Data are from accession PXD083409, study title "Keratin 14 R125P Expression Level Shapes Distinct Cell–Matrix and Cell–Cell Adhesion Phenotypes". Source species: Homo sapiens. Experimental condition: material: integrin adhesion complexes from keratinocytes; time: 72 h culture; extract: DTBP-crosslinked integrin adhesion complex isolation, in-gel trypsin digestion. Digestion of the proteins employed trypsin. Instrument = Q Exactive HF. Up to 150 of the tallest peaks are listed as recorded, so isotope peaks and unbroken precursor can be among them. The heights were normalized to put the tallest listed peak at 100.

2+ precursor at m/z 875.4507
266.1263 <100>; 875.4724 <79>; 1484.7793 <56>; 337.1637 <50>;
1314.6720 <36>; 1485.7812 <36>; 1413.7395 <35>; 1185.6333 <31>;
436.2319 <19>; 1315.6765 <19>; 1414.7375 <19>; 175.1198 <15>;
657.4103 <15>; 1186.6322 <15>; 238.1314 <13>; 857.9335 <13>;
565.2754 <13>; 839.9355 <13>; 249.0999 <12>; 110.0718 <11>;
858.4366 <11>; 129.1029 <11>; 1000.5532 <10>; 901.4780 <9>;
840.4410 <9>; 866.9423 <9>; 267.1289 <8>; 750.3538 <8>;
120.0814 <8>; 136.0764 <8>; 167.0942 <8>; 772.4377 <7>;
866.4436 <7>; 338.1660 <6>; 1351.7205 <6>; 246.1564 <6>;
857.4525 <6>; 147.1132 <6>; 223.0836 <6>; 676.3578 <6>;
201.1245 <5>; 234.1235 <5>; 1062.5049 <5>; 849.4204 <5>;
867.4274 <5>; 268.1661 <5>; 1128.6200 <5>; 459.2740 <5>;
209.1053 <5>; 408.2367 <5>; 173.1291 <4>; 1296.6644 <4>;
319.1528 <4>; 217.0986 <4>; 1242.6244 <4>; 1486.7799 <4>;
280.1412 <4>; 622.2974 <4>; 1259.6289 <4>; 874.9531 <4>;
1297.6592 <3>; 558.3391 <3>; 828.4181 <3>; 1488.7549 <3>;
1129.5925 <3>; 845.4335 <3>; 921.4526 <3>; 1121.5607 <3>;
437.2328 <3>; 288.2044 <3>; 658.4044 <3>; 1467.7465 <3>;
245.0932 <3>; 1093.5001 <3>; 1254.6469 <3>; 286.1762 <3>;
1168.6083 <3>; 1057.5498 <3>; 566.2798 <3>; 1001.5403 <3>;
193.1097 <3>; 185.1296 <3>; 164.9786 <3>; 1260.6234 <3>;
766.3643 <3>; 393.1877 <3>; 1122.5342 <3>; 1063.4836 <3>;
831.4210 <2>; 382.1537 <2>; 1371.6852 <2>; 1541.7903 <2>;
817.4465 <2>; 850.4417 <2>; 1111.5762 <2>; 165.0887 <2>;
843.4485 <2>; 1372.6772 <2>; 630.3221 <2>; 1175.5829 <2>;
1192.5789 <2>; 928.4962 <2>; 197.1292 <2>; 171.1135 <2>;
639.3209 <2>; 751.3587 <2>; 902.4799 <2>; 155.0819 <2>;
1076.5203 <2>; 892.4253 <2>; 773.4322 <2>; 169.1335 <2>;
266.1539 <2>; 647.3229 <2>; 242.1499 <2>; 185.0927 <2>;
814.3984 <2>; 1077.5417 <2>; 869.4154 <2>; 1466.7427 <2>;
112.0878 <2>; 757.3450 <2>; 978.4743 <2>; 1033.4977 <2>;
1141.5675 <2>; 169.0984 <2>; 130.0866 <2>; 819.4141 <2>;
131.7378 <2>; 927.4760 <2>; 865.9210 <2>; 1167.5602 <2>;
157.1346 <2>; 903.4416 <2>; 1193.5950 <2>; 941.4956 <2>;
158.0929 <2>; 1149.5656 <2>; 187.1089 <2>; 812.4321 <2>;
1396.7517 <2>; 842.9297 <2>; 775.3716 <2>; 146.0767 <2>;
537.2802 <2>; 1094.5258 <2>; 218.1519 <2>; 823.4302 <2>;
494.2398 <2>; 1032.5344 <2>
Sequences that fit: {"AH[Carbamidomethyl]AVEGQVEDVVGNLR": 0.75}
Ion assignments: [(110.07, "Imm-H"), (112.09, "Imm-R-NH3"), (158.09, "y1-NH3+"), (171.11, "internal AV"), (175.12, "y1+"), (238.13, "a2+"), (266.13, "b2+"), (267.13, "b2+ M+1"), (288.20, "y2+"), (319.15, "b3-H2O+"), (337.16, "b3+"), (338.17, "b3+ M+1"), (408.24, "a4+"), (436.23, "b4+"), (437.23, "b4+ M+1"), (459.27, "y4+"), (494.24, "internal H[Carbamidomethyl]AVE"), (537.28, "a5+"), (558.34, "y5+"), (565.28, "b5+"), (566.28, "b5+ M+1"), (622.30, "b6+"), (657.41, "y6+"), (750.35, "b7+"), (751.36, "b7+ M+1"), (772.44, "y7+"), (831.42, "b8-H2O+"), (839.94, "y15++"), (840.44, "y15++ M+1"), (849.42, "b8+"), (866.44, "precursor-H2O++"), (866.94, "precursor-NH3++"), (901.48, "y8+"), (902.48, "y8+ M+1"), (978.47, "b9+"), (1000.55, "y9+"), (1093.50, "b10+"), (1111.58, "y10-NH3+"), (1128.62, "y10+"), (1168.61, "y11-NH3+"), (1185.63, "y11+"), (1186.63, "y11+ M+1"), (1192.58, "b11+"), (1296.66, "y12-H2O+"), (1297.66, "y12-H2O+ M+1"), (1314.67, "y12+"), (1315.68, "y12+ M+1"), (1413.74, "y13+"), (1414.74, "y13+ M+1"), (1467.75, "y14-NH3+"), (1484.78, "y14+"), (1485.78, "y14+ M+1"), (1486.78, "y14+ M+2")]